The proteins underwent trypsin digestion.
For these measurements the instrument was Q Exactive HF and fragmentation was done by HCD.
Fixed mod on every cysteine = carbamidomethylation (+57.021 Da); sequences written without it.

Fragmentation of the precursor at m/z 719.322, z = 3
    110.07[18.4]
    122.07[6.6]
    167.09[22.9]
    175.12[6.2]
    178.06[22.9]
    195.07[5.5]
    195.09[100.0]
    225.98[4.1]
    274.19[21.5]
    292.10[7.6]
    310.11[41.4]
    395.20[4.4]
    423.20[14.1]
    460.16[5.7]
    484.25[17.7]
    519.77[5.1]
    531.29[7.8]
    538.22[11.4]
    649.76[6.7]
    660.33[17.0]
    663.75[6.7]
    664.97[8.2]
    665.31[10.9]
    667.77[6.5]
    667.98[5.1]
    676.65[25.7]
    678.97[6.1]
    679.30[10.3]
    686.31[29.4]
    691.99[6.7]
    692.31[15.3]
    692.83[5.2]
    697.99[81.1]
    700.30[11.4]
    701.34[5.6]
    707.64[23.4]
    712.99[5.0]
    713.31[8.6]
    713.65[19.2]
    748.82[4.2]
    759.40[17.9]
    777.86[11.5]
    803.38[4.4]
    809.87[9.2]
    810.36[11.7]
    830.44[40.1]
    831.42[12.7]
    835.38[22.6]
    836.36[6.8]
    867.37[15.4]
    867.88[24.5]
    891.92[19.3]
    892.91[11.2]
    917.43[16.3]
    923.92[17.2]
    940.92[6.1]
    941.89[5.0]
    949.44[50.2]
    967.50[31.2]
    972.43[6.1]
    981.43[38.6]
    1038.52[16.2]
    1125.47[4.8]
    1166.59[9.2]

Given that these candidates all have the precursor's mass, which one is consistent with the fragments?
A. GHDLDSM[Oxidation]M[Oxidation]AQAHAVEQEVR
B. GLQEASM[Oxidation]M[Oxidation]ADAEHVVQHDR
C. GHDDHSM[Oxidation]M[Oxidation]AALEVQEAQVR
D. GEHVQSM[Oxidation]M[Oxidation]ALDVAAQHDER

The peptide is GHDLDSM[Oxidation]M[Oxidation]AQAHAVEQEVR (A).

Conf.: 99%
Marked peaks: y1 at 175.12, y2 at 274.19, y4 at 531.29, y5 at 660.33, y6 at 759.40, y7 at 830.44, y8 at 967.50, y8²⁺ at 484.25, y9 at 1038.52, y9²⁺ at 519.77, y10 at 1166.59, y12²⁺ at 692.83, y14²⁺ at 809.87, y15²⁺ at 867.37, y16²⁺ at 923.92, y17²⁺ at 981.43, b2 at 195.09, b3 at 310.11, b4 at 423.20, b5 at 538.22, b8²⁺ at 460.16, b12²⁺ at 663.75, b14²⁺ at 748.82, b17²⁺ at 941.89, y14-CH4SO²⁺ at 777.86, y15-CH4SO²⁺ at 835.38, y16-CH4SO²⁺ at 891.92, y17-CH4SO²⁺ at 949.44, y17-H2O²⁺ at 972.43, b3-H2O at 292.10, a2 at 167.09, a4 at 395.20, prec-CH4SO³⁺ at 697.99, prec-H2O³⁺ at 713.31, prec-NH3³⁺ at 713.65, immonium H at 110.07, y14²⁺ isotope at 810.36, y15²⁺ isotope at 867.88